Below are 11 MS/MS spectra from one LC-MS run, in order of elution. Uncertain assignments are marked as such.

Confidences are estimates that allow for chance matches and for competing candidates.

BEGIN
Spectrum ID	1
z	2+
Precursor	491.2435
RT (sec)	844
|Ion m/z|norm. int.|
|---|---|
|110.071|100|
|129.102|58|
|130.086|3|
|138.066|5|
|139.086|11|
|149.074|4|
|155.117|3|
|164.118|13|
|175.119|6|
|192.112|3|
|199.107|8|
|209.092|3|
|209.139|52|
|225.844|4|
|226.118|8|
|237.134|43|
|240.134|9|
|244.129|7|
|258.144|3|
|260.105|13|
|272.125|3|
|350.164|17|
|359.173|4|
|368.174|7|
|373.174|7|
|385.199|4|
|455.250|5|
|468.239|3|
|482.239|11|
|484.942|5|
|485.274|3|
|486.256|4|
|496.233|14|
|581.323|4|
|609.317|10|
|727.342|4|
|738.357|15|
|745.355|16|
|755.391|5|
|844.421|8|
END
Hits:
  HVMIE[Dehydrated]ENK (confidence 20%)
  HVMIEE[Dehydrated]NK (confidence 20%)
Ion assignments, taking the likeliest candidate: {"H immonium": 110.07, "y1-H2O": 129.10, "a2": 209.14, "b2": 237.13, "b3-H2O": 350.16, "y6": 745.36, "precursor-H2O++": 482.24, "y7": 844.42, "b3": 368.17, "y2-NH3": 244.13, "y6-H2O": 727.34, "y1-NH3": 130.09}

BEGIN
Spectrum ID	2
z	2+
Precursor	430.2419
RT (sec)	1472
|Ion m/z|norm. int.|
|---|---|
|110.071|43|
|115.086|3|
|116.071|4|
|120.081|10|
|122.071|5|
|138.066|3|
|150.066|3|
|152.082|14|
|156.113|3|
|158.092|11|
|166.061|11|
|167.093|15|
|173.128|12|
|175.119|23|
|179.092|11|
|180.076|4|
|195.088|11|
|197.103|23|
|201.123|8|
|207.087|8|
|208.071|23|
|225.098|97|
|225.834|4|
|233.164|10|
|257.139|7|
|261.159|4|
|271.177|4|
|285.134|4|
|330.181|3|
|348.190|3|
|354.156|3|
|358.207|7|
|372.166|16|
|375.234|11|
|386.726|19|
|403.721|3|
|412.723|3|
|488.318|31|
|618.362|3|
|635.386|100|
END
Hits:
  SHFISLR (confidence 99%)
Elemental formula: C39H62N12O10; Bonds covered: 5 of 6; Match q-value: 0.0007; Taxon: Homo sapiens
Ion assignments: {"y5": 635.39, "b2": 225.10, "H immonium": 110.07, "y4": 488.32, "y1": 175.12, "a2": 197.10, "y6++": 386.73, "b3": 372.17, "internal IS-CO": 173.13, "y1-NH3": 158.09, "y3": 375.23, "F immonium": 120.08, "internal FI-CO": 233.16, "b2-H2O": 207.09, "internal IS": 201.12, "y3-NH3": 358.21, "internal HF-CO": 257.14, "internal FI": 261.16, "y2-NH3": 271.18, "internal HF": 285.13, "internal FIS": 348.19, "b3-H2O": 354.16, "y5-NH3": 618.36, "internal FIS-H2O": 330.18}

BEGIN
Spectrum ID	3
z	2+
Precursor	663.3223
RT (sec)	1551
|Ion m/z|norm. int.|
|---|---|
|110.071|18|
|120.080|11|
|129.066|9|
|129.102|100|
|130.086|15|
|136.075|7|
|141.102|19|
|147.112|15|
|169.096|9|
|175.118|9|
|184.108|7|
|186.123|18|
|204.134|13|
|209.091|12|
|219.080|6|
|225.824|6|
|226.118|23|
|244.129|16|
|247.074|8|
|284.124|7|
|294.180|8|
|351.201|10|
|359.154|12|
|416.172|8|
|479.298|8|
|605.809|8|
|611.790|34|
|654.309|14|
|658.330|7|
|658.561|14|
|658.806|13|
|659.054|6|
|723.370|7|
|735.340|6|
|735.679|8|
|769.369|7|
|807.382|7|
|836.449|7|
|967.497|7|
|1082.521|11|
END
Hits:
  DKDMLEDK[Carbamidomethyl]FK (confidence 75%)
Ion assignments: {"y1-H2O": 129.10, "b2-H2O": 226.12, "b2": 244.13, "y1": 147.11, "y1-NH3": 130.09, "precursor-H2O++": 654.31, "b3": 359.15, "F immonium": 120.08, "y8": 1082.52, "y9++": 605.81, "y2": 294.18, "y3": 479.30, "y5": 723.37, "y6": 836.45, "y7": 967.50}

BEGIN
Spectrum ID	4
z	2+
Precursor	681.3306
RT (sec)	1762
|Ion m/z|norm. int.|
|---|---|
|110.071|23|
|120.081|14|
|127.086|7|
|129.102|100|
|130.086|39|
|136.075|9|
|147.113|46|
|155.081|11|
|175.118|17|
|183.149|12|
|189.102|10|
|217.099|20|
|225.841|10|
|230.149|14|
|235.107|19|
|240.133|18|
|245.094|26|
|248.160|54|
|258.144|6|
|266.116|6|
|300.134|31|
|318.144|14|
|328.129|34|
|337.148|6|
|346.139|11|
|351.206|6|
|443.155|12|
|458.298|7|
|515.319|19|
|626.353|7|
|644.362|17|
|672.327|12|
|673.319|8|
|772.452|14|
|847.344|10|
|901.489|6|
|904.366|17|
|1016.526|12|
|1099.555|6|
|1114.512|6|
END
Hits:
  D[Dehydrated]FTDEKEGPITK (confidence 80%)
  DFT[Dehydrated]DEKEGPITK (confidence 5%)
Taxon: Homo sapiens
Ion assignments, taking the likeliest candidate: {"y1-H2O": 129.10, "y2": 248.16, "y1": 147.11, "y1-NH3": 130.09, "b3-H2O": 328.13, "b2": 245.09, "a2": 217.10, "y5": 515.32, "internal EK-H2O": 240.13, "y6": 644.36, "b8": 904.37, "y2-H2O": 230.15, "a3": 318.14, "F immonium": 120.08, "y7": 772.45, "b4-H2O": 443.16, "precursor-H2O++": 672.33, "y9": 1016.53, "internal GP": 155.08, "b3": 346.14, "b7": 847.34, "internal GP-CO": 127.09, "y4": 458.30, "y6-H2O": 626.35, "b10": 1114.51, "y10-H2O": 1099.56, "internal EK": 258.14, "y8": 901.49}

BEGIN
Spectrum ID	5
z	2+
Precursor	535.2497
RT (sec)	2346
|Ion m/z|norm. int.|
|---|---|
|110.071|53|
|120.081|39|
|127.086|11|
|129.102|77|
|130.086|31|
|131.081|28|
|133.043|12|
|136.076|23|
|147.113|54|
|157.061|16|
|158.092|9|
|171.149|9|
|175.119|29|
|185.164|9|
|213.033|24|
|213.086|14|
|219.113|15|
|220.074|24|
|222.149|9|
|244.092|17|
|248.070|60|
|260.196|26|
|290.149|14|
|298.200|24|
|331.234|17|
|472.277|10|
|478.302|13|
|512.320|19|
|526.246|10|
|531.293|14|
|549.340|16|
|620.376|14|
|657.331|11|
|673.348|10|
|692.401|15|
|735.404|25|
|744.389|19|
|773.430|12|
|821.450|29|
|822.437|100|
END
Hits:
  SC[Carbamidomethyl]SN[Deamidated]AAFALK (confidence 99%)
Elemental formula: C45H72N12O16S; Bonds covered: 8 of 9; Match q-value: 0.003; Taxon: Homo sapiens
Ion assignments: {"y8": 822.44, "y1-H2O": 129.10, "b2": 248.07, "y1": 147.11, "F immonium": 120.08, "y1-NH3": 130.09, "y2": 260.20, "y7": 735.40, "a2": 220.07, "y3": 331.23, "y5": 549.34, "internal AF": 219.11, "y6": 620.38, "internal AAF": 290.15, "y4": 478.30, "C(cam) immonium": 133.04, "precursor-H2O++": 526.25}

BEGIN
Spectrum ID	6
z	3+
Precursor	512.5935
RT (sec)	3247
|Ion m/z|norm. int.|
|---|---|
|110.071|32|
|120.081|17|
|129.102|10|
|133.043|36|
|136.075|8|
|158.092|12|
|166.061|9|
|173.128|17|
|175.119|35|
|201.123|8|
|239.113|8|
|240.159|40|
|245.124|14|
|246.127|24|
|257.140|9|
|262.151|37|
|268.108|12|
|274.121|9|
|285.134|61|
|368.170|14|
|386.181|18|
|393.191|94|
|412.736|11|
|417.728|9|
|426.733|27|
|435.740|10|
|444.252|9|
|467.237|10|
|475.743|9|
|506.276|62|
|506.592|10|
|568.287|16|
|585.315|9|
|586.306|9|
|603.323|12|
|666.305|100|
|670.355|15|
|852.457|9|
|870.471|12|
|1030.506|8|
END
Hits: unassigned

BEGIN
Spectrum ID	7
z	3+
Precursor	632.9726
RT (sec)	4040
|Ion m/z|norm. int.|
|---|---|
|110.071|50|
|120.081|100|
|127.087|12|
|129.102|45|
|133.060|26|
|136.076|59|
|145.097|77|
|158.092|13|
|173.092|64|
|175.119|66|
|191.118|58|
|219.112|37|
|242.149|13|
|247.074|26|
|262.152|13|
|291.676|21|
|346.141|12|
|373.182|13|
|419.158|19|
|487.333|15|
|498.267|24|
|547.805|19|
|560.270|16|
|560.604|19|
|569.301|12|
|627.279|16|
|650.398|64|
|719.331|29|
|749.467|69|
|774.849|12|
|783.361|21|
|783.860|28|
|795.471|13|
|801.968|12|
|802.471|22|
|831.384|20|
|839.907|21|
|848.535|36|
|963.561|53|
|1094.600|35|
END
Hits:
  AFLQAILEHEEQDE[Dehydrated]SR (confidence 15%)
  AFLQAILEHEEQD[Dehydrated]ESR (confidence 5%)
Ion assignments, taking the likeliest candidate: {"F immonium": 120.08, "y1": 175.12, "a2": 191.12, "H immonium": 110.07, "b2": 219.11, "y12++": 719.33, "y13++ iso1": 783.86, "y14++": 839.91, "y13++": 783.36, "y14-NH3++": 831.38, "y14+++ iso1": 560.60, "y14+++": 560.27, "y2": 262.15, "y1-NH3": 158.09, "y3": 373.18, "y13-NH3++": 774.85}

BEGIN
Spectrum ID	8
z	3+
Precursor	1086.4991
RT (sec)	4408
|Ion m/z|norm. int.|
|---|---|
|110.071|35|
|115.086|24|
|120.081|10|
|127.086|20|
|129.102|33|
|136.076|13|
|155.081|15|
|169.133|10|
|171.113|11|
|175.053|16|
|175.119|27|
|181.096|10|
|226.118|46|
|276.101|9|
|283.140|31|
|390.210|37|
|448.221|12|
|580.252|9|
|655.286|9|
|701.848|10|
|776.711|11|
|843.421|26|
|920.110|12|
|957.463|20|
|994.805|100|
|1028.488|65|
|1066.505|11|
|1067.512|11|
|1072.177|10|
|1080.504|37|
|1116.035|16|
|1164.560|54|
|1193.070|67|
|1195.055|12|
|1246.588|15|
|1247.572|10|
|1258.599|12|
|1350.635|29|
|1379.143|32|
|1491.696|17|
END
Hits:
  [Carbamyl]-MTPQGPSMGPPGYGGNPSVRPGLAQSGMDQSR (confidence 90%)
Elemental formula: C134H213N43O46S3; Bonds covered: 16 of 31; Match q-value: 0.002; Taxon: Homo sapiens
Ion assignments: {"y30+++": 994.81, "y24++": 1193.07, "y31+++": 1028.49, "y23++": 1164.56, "internal PQ": 226.12, "precursor-H2O+++": 1080.50, "y3": 390.21, "y28++": 1379.14, "internal PQG": 283.14, "y27++": 1350.64, "y1": 175.12, "y16++": 843.42, "internal GP-CO": 127.09, "y19++": 957.46, "y30++": 1491.70, "b1": 175.05, "y22++": 1116.04, "internal GP": 155.08, "y12": 1246.59, "Y immonium": 136.08, "y25++": 1258.60, "y21++": 1067.51, "internal GL": 171.11, "y13++": 701.85, "b2": 276.10, "b6": 655.29}

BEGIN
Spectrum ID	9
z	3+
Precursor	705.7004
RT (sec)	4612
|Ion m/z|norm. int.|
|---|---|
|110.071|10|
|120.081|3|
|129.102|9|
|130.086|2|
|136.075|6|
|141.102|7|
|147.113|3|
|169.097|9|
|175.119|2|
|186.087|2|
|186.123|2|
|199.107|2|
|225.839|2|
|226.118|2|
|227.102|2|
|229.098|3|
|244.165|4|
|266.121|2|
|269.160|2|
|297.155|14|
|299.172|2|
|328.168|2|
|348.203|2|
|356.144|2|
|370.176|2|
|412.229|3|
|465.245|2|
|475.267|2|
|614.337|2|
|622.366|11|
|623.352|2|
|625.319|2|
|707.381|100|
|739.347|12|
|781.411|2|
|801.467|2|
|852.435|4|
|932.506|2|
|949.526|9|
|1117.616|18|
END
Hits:
  RPQGGQDILSMMGQLMKPK (confidence 90%)
Elemental formula: C89H155N27O26S3; Bonds covered: 6 of 18; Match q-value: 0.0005; Taxon: Homo sapiens
Ion assignments: {"b7": 739.35, "y1-H2O": 129.10, "b8": 852.44, "y2": 244.17, "y1": 147.11, "y7": 801.47, "b7++": 370.18, "y8": 932.51, "y1-NH3": 130.09}

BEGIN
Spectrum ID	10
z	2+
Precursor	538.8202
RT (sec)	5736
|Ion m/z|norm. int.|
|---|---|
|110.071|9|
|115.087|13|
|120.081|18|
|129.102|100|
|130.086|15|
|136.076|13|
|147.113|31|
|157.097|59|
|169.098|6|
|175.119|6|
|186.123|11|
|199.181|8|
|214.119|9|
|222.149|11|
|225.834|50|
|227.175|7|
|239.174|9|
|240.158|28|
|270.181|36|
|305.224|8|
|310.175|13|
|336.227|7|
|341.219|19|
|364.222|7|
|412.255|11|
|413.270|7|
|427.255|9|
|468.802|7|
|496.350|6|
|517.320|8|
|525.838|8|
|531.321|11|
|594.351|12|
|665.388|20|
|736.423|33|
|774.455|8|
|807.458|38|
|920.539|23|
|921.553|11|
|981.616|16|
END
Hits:
  VGLAAYILEK (confidence 99%)
Elemental formula: C51H85N11O14; Bonds covered: 5 of 9; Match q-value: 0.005; Taxon: Homo sapiens
Ion assignments: {"a2": 129.10, "b2": 157.10, "y7": 807.46, "b3": 270.18, "y6": 736.42, "y1": 147.11, "y8": 920.54, "y5": 665.39, "b4": 341.22, "y1-NH3": 130.09, "Y immonium": 136.08, "b5": 412.26, "internal IL-CO": 199.18, "internal IL": 227.18}

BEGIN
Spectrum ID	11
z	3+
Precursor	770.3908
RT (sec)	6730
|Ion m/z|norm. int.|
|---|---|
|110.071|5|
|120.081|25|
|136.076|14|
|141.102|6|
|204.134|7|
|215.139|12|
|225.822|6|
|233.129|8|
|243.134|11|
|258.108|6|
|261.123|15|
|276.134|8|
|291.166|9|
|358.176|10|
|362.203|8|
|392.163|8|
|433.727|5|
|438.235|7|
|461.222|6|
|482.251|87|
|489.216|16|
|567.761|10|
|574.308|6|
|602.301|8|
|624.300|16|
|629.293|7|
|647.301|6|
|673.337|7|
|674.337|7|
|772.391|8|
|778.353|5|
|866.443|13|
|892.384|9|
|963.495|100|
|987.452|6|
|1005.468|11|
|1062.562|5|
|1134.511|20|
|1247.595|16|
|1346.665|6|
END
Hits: no reliable match

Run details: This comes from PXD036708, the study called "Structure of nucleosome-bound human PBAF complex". Biological source: Homo sapiens. Recorded for this sample: strain: Expi293F; material: purified recombinant PBAF complex bound to acetylated nucleosome; treatment: DSS cross-linking with ADP-BeF3. Protease: trypsin. The measurements used Q Exactive as the mass spectrometer and HCD for fragmentation.